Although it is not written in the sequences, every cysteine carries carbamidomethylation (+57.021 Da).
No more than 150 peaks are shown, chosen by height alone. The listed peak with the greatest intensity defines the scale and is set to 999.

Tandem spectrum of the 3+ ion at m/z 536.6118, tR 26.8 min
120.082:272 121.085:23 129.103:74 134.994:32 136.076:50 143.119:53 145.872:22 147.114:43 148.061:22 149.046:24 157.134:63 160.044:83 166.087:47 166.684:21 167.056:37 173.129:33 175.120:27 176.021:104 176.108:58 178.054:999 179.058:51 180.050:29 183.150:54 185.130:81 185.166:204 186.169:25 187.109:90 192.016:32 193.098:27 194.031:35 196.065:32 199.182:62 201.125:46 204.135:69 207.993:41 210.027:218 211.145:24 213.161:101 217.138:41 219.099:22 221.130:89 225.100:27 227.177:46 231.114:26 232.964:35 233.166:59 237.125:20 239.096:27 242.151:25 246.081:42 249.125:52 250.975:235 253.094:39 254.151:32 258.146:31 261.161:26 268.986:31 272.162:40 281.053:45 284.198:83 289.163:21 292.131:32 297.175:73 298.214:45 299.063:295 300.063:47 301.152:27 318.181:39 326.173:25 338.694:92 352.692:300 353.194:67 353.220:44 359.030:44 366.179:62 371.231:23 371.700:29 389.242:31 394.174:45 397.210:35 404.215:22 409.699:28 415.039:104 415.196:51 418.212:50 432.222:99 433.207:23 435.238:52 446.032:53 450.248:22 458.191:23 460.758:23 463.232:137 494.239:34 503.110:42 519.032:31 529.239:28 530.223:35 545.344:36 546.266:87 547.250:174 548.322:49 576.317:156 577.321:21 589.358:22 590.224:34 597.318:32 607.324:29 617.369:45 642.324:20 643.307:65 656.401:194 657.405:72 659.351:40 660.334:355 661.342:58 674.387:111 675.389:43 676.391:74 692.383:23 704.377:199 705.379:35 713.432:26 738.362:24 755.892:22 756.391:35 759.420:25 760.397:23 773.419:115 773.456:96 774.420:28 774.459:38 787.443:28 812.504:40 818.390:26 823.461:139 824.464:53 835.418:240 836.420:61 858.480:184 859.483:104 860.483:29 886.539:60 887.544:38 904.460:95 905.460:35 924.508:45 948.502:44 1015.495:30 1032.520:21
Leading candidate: PLDHLQMILDNNGK
Reliability: 0.99
Modified residues: none | Formula: C69H114N20O22S | Calculated monoisotopic mass: 1606.8137 Da | Matched intensity: 32% | Backbone bonds with an ion: 13 of 13 | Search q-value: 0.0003 | Protein match: Similar to the Rieske Protein II of bc1 complex (qcrB, Q1Q5P2) | Protein positions: 143-156 | Species: Kuenenia stuttgartiensis | Precursor neutral mass: 1606.814 Da | Order taken from the database: none
Ions assigned: 147.114: y1; 204.135: y2; 318.181: y3; 432.222: y4; 547.250: y5; 660.334: y6; 773.419: y7; 904.460: y8; 1032.520: y9; 755.892: y13²⁺; 211.145: b2; 326.173: b3; 463.232: b4; 576.317: b5; 704.377: b6; 352.692: b6²⁺; 835.418: b7; 418.212: b7²⁺; 948.502: b8; 129.103: y1-H2O; 187.109: y2-NH3; 301.152: y3-NH3; 415.196: y4-NH3; 529.239: y5-H2O; 530.223: y5-NH3; 642.324: y6-H2O; 643.307: y6-NH3; 756.391: y7-NH3; 1015.495: y9-NH3; 818.390: b7-NH3; 409.699: b7-NH3²⁺; 183.150: a2; 435.238: a4; 548.322: a5; 366.179: internal LDH; 494.239: internal DHLQ; 353.194: b6²⁺ iso1; 577.321: b5 iso1; 661.342: y6 iso1; 705.379: b6 iso1; 774.420: y7 iso1; 836.420: b7 iso1; 905.460: y8 iso1

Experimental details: The sample material stems from Candidatus Kuenenia stuttgartensis. Experimental condition: run type: fraction series; strain: CSTR1; material: cell extract; extract: size exclusion fraction F3 (0.5 mL); fraction: F3. Protease used: trypsin. Fragmentation: HCD; instrument: Orbitrap Fusion.